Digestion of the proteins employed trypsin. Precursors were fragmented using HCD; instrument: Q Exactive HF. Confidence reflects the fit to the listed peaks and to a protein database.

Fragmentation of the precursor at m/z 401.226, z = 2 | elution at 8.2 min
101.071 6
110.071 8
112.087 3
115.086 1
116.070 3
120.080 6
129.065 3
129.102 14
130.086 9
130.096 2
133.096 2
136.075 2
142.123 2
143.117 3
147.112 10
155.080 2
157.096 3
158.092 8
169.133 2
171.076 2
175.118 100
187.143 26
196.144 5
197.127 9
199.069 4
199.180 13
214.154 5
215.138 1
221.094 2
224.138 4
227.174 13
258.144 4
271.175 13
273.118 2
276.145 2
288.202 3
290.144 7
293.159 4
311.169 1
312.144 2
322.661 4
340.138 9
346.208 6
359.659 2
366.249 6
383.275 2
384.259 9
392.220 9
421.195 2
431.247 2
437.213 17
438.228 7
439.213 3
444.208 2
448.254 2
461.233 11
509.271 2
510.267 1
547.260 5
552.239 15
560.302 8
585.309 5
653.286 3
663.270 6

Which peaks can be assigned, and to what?
a1 at 101.071 | y1-18 at 129.102 | y1-17 at 130.086 | y1 at 147.112 | a2 at 214.154 | b2-18 at 224.138 | y2-17 at 258.144 | y3 at 346.208 | precursor-18^2+ at 392.220 | b4-18 at 438.228 | b4-17 at 439.213 | y4-17 at 444.208 | y4 at 461.233 | b5-18 at 509.271 | y5 at 560.302

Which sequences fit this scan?
  QLVDAQK: confident

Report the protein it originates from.
Ankycorbin (RAI14, Q9P0K7), residues 718 to 724.

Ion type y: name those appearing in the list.
y1, y3, y4 and y5.

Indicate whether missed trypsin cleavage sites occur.
Count: 0.